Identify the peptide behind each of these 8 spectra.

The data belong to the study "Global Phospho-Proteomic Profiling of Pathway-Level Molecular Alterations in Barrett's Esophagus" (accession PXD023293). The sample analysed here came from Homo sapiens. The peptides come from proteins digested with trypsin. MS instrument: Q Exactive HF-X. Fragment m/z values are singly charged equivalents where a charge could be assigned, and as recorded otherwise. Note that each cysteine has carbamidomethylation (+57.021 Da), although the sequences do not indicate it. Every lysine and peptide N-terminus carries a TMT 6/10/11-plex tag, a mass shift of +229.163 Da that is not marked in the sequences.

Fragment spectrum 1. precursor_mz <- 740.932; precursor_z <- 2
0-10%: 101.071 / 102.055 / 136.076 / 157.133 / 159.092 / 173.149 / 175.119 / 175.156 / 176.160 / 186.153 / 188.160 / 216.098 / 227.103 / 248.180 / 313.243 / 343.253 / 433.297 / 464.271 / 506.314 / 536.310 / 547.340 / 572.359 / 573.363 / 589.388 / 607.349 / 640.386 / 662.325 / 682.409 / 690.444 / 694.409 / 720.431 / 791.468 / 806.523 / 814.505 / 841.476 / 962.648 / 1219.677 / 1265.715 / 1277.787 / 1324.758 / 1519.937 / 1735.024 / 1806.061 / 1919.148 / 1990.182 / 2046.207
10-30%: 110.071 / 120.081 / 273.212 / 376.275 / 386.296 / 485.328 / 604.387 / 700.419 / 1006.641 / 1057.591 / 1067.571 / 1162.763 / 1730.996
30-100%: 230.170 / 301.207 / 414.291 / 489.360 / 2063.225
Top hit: ALPEFFNGK, very high
PTMs: only the fixed ones
Cleavages seen: 7 of 8
Observed mass: 1479.849 Da
Fragment annotation:
* 102.055 = immonium E
* 120.081 = immonium F
* 230.170 = cleaved tag
* 273.212 = a1
* 301.207 = b1
* 376.275 = y1
* 386.296 = a2
* 414.291 = b2
* 433.297 = y2
* 547.340 = y3
* 640.386 = b4
* 694.409 = y4
* 841.476 = y5
* 1067.571 = y7

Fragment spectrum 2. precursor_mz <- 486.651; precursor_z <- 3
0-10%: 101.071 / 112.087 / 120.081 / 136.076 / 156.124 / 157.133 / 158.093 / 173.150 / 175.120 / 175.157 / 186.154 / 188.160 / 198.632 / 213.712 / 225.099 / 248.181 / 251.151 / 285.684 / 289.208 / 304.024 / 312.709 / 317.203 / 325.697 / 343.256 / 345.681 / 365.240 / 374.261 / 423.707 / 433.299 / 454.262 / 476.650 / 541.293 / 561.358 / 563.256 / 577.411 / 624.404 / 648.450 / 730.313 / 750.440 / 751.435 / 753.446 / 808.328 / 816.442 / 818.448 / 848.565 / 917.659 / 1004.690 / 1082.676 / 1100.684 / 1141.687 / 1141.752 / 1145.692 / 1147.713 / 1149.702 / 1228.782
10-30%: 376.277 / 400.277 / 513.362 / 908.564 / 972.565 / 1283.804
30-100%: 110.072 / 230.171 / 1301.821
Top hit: SHSLAKK, high
PTMs: only the fixed ones
Cleavages seen: 4 of 6
Source protein: Trifunctional enzyme subunit beta, mitochondrial (HADHB, P55084)
Protein positions: 248-254
Observed mass: 1456.931 Da
Fragment annotation:
* 110.072 = immonium H
* 230.171 = cleaved tag
* 289.208 = a1
* 317.203 = b1
* 376.277 = y1
* 454.262 = b2
* 541.293 = b3
* 917.659 = y4
* 1004.690 = y5
* 1082.676 = b6
* 1141.752 = y6

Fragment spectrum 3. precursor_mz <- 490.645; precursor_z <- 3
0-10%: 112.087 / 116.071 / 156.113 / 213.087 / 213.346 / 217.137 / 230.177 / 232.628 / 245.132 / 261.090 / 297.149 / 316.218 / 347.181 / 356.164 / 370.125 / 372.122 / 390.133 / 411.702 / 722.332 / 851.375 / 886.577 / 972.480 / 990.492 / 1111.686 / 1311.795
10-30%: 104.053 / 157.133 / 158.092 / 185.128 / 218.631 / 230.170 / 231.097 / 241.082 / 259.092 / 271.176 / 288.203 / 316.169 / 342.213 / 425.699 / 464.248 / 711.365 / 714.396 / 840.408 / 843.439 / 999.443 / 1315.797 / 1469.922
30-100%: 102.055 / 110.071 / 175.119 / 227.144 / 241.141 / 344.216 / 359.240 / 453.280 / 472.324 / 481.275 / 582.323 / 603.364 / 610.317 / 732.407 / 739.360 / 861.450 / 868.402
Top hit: EKGLPQIAR, high
PTMs: only the fixed ones
Cleavages seen: 3 of 8
Source protein: Plakophilin-1 (PKP1, Q13835)
Protein positions: 594-602
Observed mass: 1468.913 Da
Fragment annotation:
* 102.055 = immonium E
* 112.087 = immonium R-NH3
* 158.092 = y1-NH3
* 175.119 = y1
* 230.170 = cleaved tag
* 342.213 = y3-NH3
* 359.240 = y3
* 886.577 = b4
* 1111.686 = b6
* 1469.922 = precursor

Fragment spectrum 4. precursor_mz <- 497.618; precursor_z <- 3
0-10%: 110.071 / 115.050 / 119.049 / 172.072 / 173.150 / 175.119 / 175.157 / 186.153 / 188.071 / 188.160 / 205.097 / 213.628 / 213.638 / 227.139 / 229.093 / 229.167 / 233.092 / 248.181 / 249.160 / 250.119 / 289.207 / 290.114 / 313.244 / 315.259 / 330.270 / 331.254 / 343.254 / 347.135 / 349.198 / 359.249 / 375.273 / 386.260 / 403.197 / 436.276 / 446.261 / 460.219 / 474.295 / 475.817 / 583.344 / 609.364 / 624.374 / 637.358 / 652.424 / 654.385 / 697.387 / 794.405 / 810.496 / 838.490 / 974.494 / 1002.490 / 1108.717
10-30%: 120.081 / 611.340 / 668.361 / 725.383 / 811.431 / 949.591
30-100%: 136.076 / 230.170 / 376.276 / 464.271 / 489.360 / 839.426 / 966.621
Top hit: SFFGGNYIK, very high
PTMs: only the fixed ones
Cleavages seen: 7 of 8
Source protein: Cocaine esterase (CES2, O00748)
Protein positions: 467-475
Observed mass: 1489.832 Da
Fragment annotation:
* 115.050 = int GG
* 120.081 = immonium F
* 136.076 = immonium Y
* 172.072 = int GN
* 205.097 = int FG
* 229.093 = int GGN
* 230.170 = cleaved tag
* 289.207 = a1
* 359.249 = y1-NH3
* 376.276 = y1
* 436.276 = a2
* 446.261 = b2-H2O
* 464.271 = b2
* 489.360 = y2
* 583.344 = a3
* 611.340 = b3
* 652.424 = y3
* 668.361 = b4
* 697.387 = a5
* 725.383 = b5
* 811.431 = a6
* 839.426 = b6
* 974.494 = a7
* 1002.490 = b7

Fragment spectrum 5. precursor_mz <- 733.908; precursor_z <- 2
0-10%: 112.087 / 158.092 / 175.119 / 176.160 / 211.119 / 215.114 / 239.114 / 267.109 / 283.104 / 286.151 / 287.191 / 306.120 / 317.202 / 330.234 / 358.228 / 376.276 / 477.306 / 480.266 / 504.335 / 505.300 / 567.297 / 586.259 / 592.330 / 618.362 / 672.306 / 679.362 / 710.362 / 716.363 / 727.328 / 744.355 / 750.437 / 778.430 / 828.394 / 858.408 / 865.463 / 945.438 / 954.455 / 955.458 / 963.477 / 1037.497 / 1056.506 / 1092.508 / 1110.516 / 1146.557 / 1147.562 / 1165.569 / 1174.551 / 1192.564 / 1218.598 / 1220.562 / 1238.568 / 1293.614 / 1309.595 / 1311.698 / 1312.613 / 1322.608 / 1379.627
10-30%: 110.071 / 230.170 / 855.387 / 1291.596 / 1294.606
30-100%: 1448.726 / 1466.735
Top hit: SSTLTEDGAK, high
PTMs: only the fixed ones
Cleavages seen: 4 of 9
Source protein: AT-rich interactive domain-containing protein 1A (ARID1A, O14497)
Protein positions: 1919-1928
Observed mass: 1465.801 Da
Fragment annotation:
* 230.170 = cleaved tag
* 317.202 = b1
* 376.276 = y1
* 504.335 = y3
* 567.297 = y9-NH3 2+
* 618.362 = b4
* 963.477 = b7

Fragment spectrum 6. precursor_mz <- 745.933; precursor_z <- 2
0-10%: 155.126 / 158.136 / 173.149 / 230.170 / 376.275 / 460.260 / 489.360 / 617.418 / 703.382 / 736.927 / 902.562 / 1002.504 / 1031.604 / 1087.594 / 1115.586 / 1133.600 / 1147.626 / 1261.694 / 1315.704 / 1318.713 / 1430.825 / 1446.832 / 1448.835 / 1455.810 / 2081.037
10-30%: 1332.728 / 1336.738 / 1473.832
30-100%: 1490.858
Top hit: TEEREQIK, high
PTMs: only the fixed ones
Cleavages seen: 5 of 7
Observed mass: 1489.851 Da
Fragment annotation:
* 230.170 = cleaved tag
* 376.275 = y1
* 460.260 = b2
* 489.360 = y2
* 617.418 = y3
* 736.927 = precursor-H2O 2+
* 902.562 = y5
* 1002.504 = b6
* 1031.604 = y6
* 1087.594 = a7
* 1115.586 = b7
* 1490.858 = precursor

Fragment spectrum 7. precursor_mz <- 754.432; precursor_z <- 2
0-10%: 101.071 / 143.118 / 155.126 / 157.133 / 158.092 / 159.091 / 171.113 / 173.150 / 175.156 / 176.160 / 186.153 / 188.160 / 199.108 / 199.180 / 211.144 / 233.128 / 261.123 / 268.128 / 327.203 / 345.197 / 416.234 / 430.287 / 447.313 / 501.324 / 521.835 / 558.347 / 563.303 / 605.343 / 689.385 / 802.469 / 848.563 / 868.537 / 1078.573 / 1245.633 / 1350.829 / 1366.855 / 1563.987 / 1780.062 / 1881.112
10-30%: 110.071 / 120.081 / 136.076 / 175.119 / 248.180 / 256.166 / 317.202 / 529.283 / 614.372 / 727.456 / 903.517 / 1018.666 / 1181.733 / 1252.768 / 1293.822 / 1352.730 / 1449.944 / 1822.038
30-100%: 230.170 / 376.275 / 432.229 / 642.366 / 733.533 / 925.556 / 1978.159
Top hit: SLAGMLTPYVAR, high
PTMs: only the fixed ones
Cleavages seen: 8 of 11
Source protein: DnaJ homolog subfamily C member 13 (DNAJC13, O75165)
Protein positions: 1608-1619
Observed mass: 1506.849 Da
Fragment annotation:
* 136.076 = immonium Y
* 158.092 = y1-NH3
* 175.119 = y1
* 230.170 = cleaved tag
* 317.202 = b1
* 430.287 = b2
* 501.324 = b3
* 558.347 = b4
* 605.343 = y5
* 689.385 = b5
* 802.469 = b6
* 903.517 = b7
* 1078.573 = y10

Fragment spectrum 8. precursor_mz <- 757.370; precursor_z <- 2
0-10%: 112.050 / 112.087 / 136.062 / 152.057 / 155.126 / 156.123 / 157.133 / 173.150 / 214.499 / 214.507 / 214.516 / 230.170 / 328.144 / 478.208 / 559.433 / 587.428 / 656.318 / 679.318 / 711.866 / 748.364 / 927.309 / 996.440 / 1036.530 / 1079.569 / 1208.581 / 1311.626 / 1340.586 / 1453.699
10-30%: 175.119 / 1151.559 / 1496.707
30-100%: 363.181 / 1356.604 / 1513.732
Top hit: KCCEDGMR, very high
PTMs: only the fixed ones
Cleavages seen: 5 of 7
Observed mass: 1512.725 Da
Fragment annotation:
* 112.087 = immonium R-NH3
* 175.119 = y1
* 230.170 = cleaved tag
* 363.181 = y3
* 478.208 = y4
* 559.433 = a1
* 587.428 = b1
* 748.364 = precursor-H2O 2+
* 927.309 = y7
* 1036.530 = b4
* 1151.559 = b5
* 1208.581 = b6
* 1513.732 = precursor